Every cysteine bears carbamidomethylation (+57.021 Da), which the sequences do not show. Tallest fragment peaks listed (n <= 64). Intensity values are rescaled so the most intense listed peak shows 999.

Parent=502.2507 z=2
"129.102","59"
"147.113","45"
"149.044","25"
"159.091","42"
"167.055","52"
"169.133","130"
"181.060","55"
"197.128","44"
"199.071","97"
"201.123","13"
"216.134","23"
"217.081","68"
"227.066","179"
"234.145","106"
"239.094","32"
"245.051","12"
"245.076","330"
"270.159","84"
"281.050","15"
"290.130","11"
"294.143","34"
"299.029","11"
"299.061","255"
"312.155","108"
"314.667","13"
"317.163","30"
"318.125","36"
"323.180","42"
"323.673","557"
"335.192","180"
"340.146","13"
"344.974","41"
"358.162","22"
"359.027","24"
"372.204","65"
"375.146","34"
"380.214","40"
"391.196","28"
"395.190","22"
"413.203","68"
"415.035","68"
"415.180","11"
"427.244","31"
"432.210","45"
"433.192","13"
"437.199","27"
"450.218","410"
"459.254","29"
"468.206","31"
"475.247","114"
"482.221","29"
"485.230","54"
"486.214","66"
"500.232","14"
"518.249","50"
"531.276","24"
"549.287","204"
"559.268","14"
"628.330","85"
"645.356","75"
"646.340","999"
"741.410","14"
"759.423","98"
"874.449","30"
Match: EDLPVN(deam)TSK (confident, 99%)
Theoretical neutral mass: 1002.4870 Da
Explained intensity: 71%
Protein: Protein LYRIC (MTDH, Q86UE4)
Location: 471-479
Precursor neutral mass: 1002.487 Da
Residues whose order the peaks leave open: none
Fragment annotation: 129.10 -> y1-H2O | 147.11 -> y1 | 169.13 -> internal PV-CO | 197.13 -> internal PV | 216.13 -> y2-H2O | 217.08 -> a2 | 227.07 -> b2-H2O | 234.15 -> y2 | 245.08 -> b2 | 312.16 -> internal PVN(deam) | 314.67 -> y6-H2O++ | 323.67 -> y6++ | 335.19 -> y3 | 340.15 -> b3-H2O | 358.16 -> b3 | 380.21 -> y7++ | 413.20 -> internal PVN(deam)T | 432.21 -> y4-H2O | 433.19 -> y4-NH3 | 437.20 -> b4-H2O | 450.22 -> y4 | 500.23 -> internal PVN(deam)TS | 531.28 -> y5-H2O | 549.29 -> y5 | 628.33 -> y6-H2O | 646.34 -> y6 | 741.41 -> y7-H2O | 759.42 -> y7 | 874.45 -> y8

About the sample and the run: Taxon: Homo sapiens. Digestion protease: trypsin. How were the ions fragmented? By HCD.